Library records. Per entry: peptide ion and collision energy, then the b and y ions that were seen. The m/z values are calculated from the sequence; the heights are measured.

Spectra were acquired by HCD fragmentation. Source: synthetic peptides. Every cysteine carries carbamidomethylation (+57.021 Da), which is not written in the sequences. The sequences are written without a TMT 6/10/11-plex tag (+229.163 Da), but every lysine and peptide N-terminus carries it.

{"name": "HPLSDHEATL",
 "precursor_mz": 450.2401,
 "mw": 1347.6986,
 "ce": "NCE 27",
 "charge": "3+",
 "masses": [132.102,184.118,232.645,233.150,289.187,367.229,390.216,458.746,491.746,523.267,558.785,577.366,609.309,772.347,779.425],
 "heights": [39,9,5,56,7,96,18,58,21,92,100,5,18,19,14],
 "ann": ["y1","b1(2+)","b2(2+)","y2","b3(2+)","b1","b5(2+)","b6(2+)","y9(2+)","b7(2+)","b8(2+)","b3","b9(2+)","y7","b5"]}

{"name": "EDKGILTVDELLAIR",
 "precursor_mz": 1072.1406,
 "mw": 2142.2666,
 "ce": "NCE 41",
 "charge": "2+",
 "masses": [175.119,288.203,359.213,359.240,472.324,474.240,585.408,608.371,657.905,714.451,715.419,779.940,829.478,831.498,835.524,836.482,888.519,893.024,928.546,1001.603,1029.594,1114.687,1142.678,1215.735,1255.762,1312.783,1314.803,1429.830,1558.873,1670.041],
 "heights": [66,9,9,9,9,46,36,21,9,100,85,62,8,9,18,16,15,6,7,10,7,8,7,2,3,7,2,5,1,2],
 "ann": ["y1","y2","b1","y3","y4","b2","y5","b7(2+)","b8(2+)","y6","b9(2+)","b10(2+)","y7","b3","y13(2+)","b11(2+)","b4","b12(2+)","y8","b5","y9","b6","y10","b7","y11","y12","b8","b9","b10","y13"]}

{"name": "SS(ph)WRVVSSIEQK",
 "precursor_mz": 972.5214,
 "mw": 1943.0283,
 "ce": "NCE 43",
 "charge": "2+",
 "masses": [317.202,376.276,504.334,633.377,637.885,730.925,746.461,833.493,920.525,1019.593,1118.662],
 "heights": [30,100,61,37,7,22,17,17,40,20,15],
 "ann": ["b1","y1","y2","y3","y9(2+)","y10(2+)","y4","y5","y6","y7","y8"]}

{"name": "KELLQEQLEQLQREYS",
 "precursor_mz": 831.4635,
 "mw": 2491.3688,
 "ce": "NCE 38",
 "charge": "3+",
 "masses": [358.739,415.281,471.823,535.852,554.257,587.428,600.374,664.403,682.315,716.471,720.945,785.466,795.400,829.555,849.496,923.458,942.639,1052.501,1165.585,1199.740,1293.643,1422.686],
 "heights": [99,86,74,85,14,17,93,100,20,15,32,39,18,18,34,32,11,40,26,13,28,12],
 "ann": ["b2(2+)","b3(2+)","b4(2+)","b5(2+)","y4","b1","b6(2+)","b7(2+)","y5","b2","b8(2+)","b9(2+)","y6","b3","b10(2+)","y7","b4","y8","y9","b6","y10","y11"]}

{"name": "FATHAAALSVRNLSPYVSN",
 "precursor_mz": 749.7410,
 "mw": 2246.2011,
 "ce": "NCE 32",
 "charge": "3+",
 "masses": [133.061,220.093,319.161,343.695,377.239,379.213,414.732,448.276,450.250,506.793,549.323,550.309,579.277,666.309,677.893,686.382,734.915,757.419,791.457,828.457,834.973,883.499,899.494,900.474,965.031,1012.578,1014.565,1058.081,1235.638],
 "heights": [28,47,7,33,5,35,40,5,42,7,13,7,13,2,6,8,14,5,29,2,100,5,2,1,82,2,24,4,2],
 "ann": ["y1","y2","y3","b4(2+)","b1","b5(2+)","b6(2+)","b2","b7(2+)","b8(2+)","b3","b9(2+)","y5","y6","b11(2+)","b4","b12(2+)","b5","b13(2+)","b6","b14(2+)","b15(2+)","b7","y17(2+)","b16(2+)","b8","b17(2+)","b18(2+)","y11"]}

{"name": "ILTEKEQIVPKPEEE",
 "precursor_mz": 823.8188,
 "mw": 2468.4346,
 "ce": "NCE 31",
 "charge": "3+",
 "masses": [277.103,343.254,456.338,479.258,503.198,522.347,528.792,557.386,586.868,650.897,686.429,707.440,756.974,860.456,892.514,957.035,957.509,984.129,1007.559,1056.578,1064.101,1169.661],
 "heights": [1,18,10,4,13,10,2,3,26,52,8,68,100,4,7,4,65,5,8,15,13,5],
 "ann": ["y2","b1","b2","y6(2+)","y4","b5(2+)","y7(2+)","b3","b6(2+)","b7(2+)","b4","b8(2+)","b9(2+)","y5","y11(2+)","y12(2+)","y6","b11(2+)","y13(2+)","y7","y14(2+)","y8"]}

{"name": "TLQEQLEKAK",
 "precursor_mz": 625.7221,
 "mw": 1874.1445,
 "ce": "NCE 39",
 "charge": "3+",
 "masses": [331.218,376.276,402.789,444.302,447.313,467.310,523.852,572.361,587.882,652.403,701.403,714.927,716.432,750.445,772.974,804.571,829.462,933.613,942.546,1071.588],
 "heights": [64,76,38,36,40,25,16,46,31,25,100,28,35,15,40,10,32,14,15,20],
 "ann": ["b1","y1","y3(2+)","b2","y2","y4(2+)","y5(2+)","b3","y6(2+)","y7(2+)","b4","b8(2+)","y8(2+)","b9(2+)","y9(2+)","y3","b5","y4","b6","b7"]}

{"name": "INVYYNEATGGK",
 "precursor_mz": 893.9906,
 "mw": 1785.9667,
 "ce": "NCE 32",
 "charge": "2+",
 "masses": [343.254,376.276,433.297,457.297,490.319,556.366,591.366,662.403,719.429,791.446,882.492,905.489,996.535,1068.552,1125.578,1196.615,1231.616,1297.663,1330.684,1354.684,1411.706,1444.727],
 "heights": [100,68,31,95,61,95,49,67,88,31,43,56,22,73,44,27,78,17,25,8,10,60],
 "ann": ["b1","y1","y2","b2","y3","b3","y4","y5","b4","y6","b5","y7","b6","y8","b7","b8","y9","b9","y10","b10","b11","y11"]}

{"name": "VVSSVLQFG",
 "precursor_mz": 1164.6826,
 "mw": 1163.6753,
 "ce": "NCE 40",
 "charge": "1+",
 "masses": [223.108,329.239,428.307,515.339,602.371,701.440,814.524,942.582],
 "heights": [1,100,51,59,71,21,6,1],
 "ann": ["y2","b1","b2","b3","b4","b5","b6","b7"]}